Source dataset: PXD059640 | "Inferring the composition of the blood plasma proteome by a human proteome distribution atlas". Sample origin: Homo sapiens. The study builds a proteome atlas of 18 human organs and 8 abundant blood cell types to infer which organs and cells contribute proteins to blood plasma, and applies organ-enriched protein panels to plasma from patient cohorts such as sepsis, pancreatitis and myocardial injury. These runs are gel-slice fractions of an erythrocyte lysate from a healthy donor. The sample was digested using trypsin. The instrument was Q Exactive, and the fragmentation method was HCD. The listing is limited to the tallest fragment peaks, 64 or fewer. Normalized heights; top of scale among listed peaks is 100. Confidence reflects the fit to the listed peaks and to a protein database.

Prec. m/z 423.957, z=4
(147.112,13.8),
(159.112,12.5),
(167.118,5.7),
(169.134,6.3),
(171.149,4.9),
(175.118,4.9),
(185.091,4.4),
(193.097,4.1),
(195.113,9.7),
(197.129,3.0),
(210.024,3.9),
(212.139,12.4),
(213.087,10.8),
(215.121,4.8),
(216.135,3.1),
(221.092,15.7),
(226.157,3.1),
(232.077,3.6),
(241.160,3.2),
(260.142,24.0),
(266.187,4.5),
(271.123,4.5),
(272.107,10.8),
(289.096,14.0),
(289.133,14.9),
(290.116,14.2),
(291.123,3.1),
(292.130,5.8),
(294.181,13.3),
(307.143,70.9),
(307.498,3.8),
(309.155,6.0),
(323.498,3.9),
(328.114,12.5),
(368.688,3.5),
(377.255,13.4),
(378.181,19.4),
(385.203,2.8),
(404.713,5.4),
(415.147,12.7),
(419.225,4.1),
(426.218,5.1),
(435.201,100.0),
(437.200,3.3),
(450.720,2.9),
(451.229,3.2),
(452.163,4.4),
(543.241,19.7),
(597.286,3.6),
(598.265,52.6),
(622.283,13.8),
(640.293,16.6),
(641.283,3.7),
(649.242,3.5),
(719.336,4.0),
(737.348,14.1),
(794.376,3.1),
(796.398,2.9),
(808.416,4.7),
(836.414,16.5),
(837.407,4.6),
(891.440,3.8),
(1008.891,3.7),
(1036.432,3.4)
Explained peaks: 147.112 -> y1, 307.143 -> y2, 378.181 -> y3, 435.201 -> y4, 598.265 -> y5, 891.440 -> y8, 260.142 -> b2, 289.133 -> y2-H2O, 290.116 -> y2-NH3, 291.123 -> y5-NH3++, 167.118 -> internal-PP-CO, 169.134 -> internal-PV-CO, 185.091 -> internal-PD-CO, 193.097 -> internal-YG-CO, 195.113 -> internal-PP, 197.129 -> internal-PV, 213.087 -> internal-PD, 216.135 -> internal-SK, 221.092 -> internal-YG, 226.157 -> internal-KP, 232.077 -> internal-AC(+57.02), 289.096 -> internal-GAC(+57.02), 292.130 -> internal-YGA, 294.181 -> internal-PPV, 328.114 -> internal-PDD, 415.147 -> internal-PDDS, 452.163 -> internal-YGAC(+57.02), 543.241 -> internal-PDDSK, 640.293 -> internal-PDDSKP
Peptide matches: {"MKPDDSKPPVYGAC(+57.02)K": 0.99}
PTMs: carbamidomethylation on C14
Formula: C73H117N19O23S2
Calculated monoisotopic mass: 1691.8011 Da
Matched intensity: 70%
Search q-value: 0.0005
Source protein: Fumarylacetoacetase (FAH, P16930)
Termini: one end was not made by the enzyme